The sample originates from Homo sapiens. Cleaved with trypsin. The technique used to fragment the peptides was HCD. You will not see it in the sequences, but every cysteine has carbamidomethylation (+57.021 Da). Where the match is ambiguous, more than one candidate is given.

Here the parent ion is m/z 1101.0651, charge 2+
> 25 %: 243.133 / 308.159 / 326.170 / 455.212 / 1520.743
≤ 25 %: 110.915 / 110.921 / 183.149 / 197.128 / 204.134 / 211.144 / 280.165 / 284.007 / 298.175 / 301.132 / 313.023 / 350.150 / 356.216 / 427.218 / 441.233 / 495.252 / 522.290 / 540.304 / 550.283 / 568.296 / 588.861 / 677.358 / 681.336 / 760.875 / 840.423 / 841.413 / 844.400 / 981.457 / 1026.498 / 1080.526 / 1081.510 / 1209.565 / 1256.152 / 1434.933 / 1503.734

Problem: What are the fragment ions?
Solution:
183.149 → internal-IP-CO
204.134 → y2+
211.144 → internal-IP
243.133 → internal-IE
298.175 → a3+
308.159 → b3-H2O+
326.170 → b3+
350.150 → internal-YW
356.216 → internal-IEL
427.218 → a4+
441.233 → internal-PLTE
455.212 → b4+
495.252 → y4+
540.304 → a5+
550.283 → b5-H2O+
568.296 → b5+
677.358 → internal-PLTEVH
681.336 → y5+
760.875 → y12++
844.400 → y6+
981.457 → y7+
1080.526 → y8+
1209.565 → y9+
1503.734 → y12-NH3+
1520.743 → y12+

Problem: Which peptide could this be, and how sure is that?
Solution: [Gln->pyro-Glu]-QTIELIPLTEVHYWYQGK
Certainty: confident, 99%

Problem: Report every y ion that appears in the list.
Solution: y2, y4, y5, y6, y7, y8, y9 and y12.

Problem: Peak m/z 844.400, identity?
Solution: The ion observed at m/z 844.400 is y6+. It represents the last 6 residues (YWYQGK), charge 1+.

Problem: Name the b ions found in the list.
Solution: b3, b4 and b5.